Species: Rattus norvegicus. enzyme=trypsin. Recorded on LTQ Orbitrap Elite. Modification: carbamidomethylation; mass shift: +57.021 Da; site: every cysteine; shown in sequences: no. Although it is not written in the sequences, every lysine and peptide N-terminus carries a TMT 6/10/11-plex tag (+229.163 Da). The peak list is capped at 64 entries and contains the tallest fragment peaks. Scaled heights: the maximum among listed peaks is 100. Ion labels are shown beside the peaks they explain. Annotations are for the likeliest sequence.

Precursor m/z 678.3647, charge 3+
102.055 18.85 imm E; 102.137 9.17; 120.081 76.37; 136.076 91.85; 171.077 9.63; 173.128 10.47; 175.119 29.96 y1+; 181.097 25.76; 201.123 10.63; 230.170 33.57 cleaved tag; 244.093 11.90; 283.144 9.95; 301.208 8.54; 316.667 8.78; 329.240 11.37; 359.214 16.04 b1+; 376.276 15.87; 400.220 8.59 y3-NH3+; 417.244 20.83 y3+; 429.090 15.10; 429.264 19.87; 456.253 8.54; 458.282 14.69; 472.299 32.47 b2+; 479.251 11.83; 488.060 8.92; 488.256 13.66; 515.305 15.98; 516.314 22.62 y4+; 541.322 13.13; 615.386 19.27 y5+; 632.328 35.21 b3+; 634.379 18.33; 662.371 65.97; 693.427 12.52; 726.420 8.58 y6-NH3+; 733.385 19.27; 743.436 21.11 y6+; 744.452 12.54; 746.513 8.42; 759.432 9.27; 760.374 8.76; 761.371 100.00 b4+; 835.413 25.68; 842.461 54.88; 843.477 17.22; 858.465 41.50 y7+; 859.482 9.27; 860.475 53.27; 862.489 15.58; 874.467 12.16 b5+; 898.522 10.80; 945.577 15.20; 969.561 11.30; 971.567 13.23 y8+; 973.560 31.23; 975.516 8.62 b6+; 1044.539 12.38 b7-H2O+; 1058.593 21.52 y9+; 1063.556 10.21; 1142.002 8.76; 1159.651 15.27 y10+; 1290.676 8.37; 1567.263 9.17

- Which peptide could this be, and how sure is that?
  EICELTSIDQVVLER 99%

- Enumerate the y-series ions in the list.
  y1, y3, y4, y5, y6, y7, y8, y9 and y10.

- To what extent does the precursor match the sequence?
  The m/z calculates to 678.3644, so the error is +0.5 ppm.